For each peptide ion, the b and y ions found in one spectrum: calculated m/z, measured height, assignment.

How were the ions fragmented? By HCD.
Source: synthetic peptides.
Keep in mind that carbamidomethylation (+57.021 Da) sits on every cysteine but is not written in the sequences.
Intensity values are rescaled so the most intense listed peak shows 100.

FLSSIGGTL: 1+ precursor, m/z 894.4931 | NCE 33
261.160 100 b2
347.193 9 y4
348.192 38 b3
435.224 37 b4
460.277 21 y5
547.309 4 y6
548.308 7 b5
634.341 9 y7

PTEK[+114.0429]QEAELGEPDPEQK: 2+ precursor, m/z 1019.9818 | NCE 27
147.113 1 y1
275.171 12 y2
328.150 4 b3
501.267 100 y4
570.288 18 b4
616.294 3 y5
698.347 16 b5
713.346 65 y6
827.389 19 b6
842.389 7 y7
856.410 10 y14 2+
898.427 16 b7
899.411 40 y8
920.932 10 y15 2+
946.929 6 b16 2+
971.455 3 y16 2+
1012.495 25 y9
1027.469 20 b8
1140.553 30 b9
1141.537 24 y10
1197.575 9 b10
1212.574 20 y11
1326.617 41 b11
1341.617 18 y12
1469.675 11 y13
1538.697 26 b13
1711.813 3 y14
1764.792 4 b15

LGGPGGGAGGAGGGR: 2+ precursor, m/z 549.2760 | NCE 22
171.113 1 b2
228.134 3 b3
289.162 2 y3
325.187 2 b4
346.183 6 y4
382.208 7 b5
417.220 2 y5
435.712 79 y12 2+
439.230 10 b6
464.223 100 y13 2+
474.242 5 y6
492.734 32 y14 2+
496.251 4 b7
531.263 16 y7
567.289 8 b8
602.300 9 y8
624.310 1 b9
659.322 18 y9
716.343 13 y10
752.369 2 b11
773.365 7 y11
870.418 3 y12
927.439 2 y13
984.461 2 y14

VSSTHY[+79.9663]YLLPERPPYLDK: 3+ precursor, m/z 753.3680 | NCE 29
147.113 52 y1
187.108 18 b2
262.140 46 y2
375.224 16 y3
557.798 100 y9 2+
614.340 20 y10 2+
732.393 20 y6
755.276 17 b6
763.856 13 b12 2+
873.929 28 y13 2+
918.339 21 b7
942.458 45 y14 2+
992.982 11 y15 2+
998.982 43 b16 2+
1031.423 64 b8
1036.498 15 y16 2+
1056.495 40 b17 2+
1080.014 16 y17 2+
1114.589 89 y9
1144.507 60 b9

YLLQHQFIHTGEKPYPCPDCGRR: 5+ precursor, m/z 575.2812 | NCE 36
130.085 6 y3 3+
175.119 37 y1
274.640 70 y4 2+
277.155 37 b2
339.817 6 y8 3+
380.680 21 y6 2+
460.695 18 y7 2+
509.221 100 y8 2+
531.242 12 y13 3+
548.272 32 y4
564.924 8 y14 3+
590.753 13 y9 2+
610.611 9 y15 3+
639.279 78 y10 2+
703.327 13 y11 2+
760.352 17 y6
785.701 5 y19 3+
796.359 27 y13 2+
846.883 23 y14 2+
915.412 15 y15 2+
1017.435 8 y8
1045.488 6 y17 2+
1277.551 4 y10

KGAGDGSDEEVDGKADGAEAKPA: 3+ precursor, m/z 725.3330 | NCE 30
186.124 20 b2
187.108 100 y2
257.161 4 b3
287.135 3 b7 2+
315.203 4 y3
429.209 16 b5
473.691 3 b10 2+
507.764 24 y11 2+
565.278 10 y12 2+
614.812 4 y13 2+
679.333 5 y14 2+
688.290 11 b8
708.815 14 b15 2+
758.368 12 y8
766.329 18 b16 2+
817.332 11 b9
829.405 23 y9
830.358 12 b18 2+
873.395 6 y18 2+
894.880 20 b19 2+
930.398 63 b20 2+
930.908 33 y19 2+
946.375 20 b10
959.419 6 y20 2+
994.446 50 b21 2+
994.938 61 y21 2+
1023.448 13 y22 2+
1045.443 19 b11
1129.548 6 y12
1160.470 26 b12
1217.492 10 b13

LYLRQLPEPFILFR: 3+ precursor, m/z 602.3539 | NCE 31
175.119 5 y1
277.155 8 b2
322.187 6 y2
337.703 5 b5 2+
394.245 6 b6 2+
396.742 53 y6 2+
435.271 19 y3
442.771 8 b7 2+
507.293 2 b8 2+
509.790 3 y8 2+
546.340 4 b4
548.355 34 y4
555.819 2 b9 2+
674.398 19 b5
695.424 27 y5
708.411 4 y11 2+
764.954 29 y12 2+
787.482 49 b6
792.477 100 y6
846.485 11 y13 2+
921.519 9 y7
1013.578 49 b8
1018.572 21 y8
1257.699 2 b10

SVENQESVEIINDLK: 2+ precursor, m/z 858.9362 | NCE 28
147.113 9 y1
187.108 35 b2
260.197 17 y2
316.150 19 b3
375.224 14 y3
430.193 15 b4
489.267 56 y4
558.252 25 b5
602.351 59 y5
644.343 5 y11 2+
687.294 16 b6
701.365 8 y12 2+
715.435 38 y6
765.886 8 y13 2+
774.326 2 b7
844.477 85 y7
873.395 4 b8
943.546 36 y8
1002.437 5 b9
1030.578 100 y9
1115.521 6 b10
1159.620 89 y10
1287.679 25 y11
1401.722 23 y12
1530.765 13 y13

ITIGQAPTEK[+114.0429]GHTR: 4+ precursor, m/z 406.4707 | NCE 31
175.119 9 y1
215.139 24 b2
276.167 10 y2
347.181 24 y8 3+
356.696 5 y5 2+
385.245 5 b4
413.226 10 y3
421.217 5 y6 2+
470.247 32 y4
471.741 30 y7 2+
513.303 8 b5
520.268 100 y8 2+
555.786 24 y9 2+
648.326 17 y11 2+
712.385 22 y5
841.427 21 y6
942.475 22 y7
1039.528 19 y8
1110.565 5 y9

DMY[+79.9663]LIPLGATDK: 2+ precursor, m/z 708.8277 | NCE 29
147.113 1 y1
247.075 7 b2
363.187 3 y3
490.104 46 b3
491.246 6 y5
603.188 38 b4
604.330 1 y6
701.383 100 y7
716.273 4 b5
814.467 17 y8
927.551 12 y9
1170.581 14 y10